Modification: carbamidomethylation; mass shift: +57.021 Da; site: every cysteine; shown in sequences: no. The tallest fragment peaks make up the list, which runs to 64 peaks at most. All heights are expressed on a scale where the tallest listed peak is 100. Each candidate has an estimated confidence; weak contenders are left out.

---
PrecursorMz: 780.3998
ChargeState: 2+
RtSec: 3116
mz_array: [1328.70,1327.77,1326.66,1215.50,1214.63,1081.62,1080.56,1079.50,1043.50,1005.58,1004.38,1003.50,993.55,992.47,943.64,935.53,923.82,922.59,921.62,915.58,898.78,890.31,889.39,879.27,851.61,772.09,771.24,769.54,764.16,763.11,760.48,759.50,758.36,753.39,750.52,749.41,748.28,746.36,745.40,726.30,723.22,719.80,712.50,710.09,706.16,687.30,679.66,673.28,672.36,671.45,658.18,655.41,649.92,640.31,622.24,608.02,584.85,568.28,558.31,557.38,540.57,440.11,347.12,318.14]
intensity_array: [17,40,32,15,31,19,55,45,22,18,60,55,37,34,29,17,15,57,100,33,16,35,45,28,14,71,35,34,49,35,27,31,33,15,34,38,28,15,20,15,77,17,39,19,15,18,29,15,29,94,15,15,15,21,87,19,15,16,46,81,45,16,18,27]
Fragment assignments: {"b3": 318.14, "y3": 347.12, "y10++": 540.57, "y5": 557.38, "b5": 568.28, "y6": 671.45, "y6 isotope": 672.36, "y12++": 679.66, "y13++": 723.22, "a7": 748.28, "precursor-H2O++": 771.24, "b8": 889.39, "y8": 921.62, "y8 isotope": 922.59, "y9": 992.47, "b9": 1003.50, "y10": 1079.50, "b12": 1326.66}
Peptide matches:
  DSDYSAHLNPLLSK | confident
Modifications: none
Explained intensity: 40%
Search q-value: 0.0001

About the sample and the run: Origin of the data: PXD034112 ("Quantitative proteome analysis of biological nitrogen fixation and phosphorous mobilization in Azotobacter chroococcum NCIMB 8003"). Recorded for this sample: organism: Azotobacter chroococcum; strain: NCIMB 8003; material: cells. The enzyme used for digestion was trypsin. Data were collected with CID fragmentation on Orbitrap Fusion. Fragment masses are of low resolution, good to about 0.5 m/z.